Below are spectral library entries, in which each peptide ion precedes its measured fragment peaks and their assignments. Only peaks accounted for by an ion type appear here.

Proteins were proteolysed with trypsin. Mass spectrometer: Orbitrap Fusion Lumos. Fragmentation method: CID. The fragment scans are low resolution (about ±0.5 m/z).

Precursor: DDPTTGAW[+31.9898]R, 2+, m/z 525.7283
375.2|0.31 <y2-H2O>
410.8|0.76 <y7²⁺>
429.3|0.11 <b4>
464.2|0.09 <y3>
512.2|0.16 <b5-H2O>
517.0|1.00 <precursor-H2O²⁺>
521.1|0.15 <y4>
622.4|0.11 <y5>
658.3|0.16 <b7>
820.3|0.09 <y7>
876.4|0.06 <b8>
Estimated probability: 90%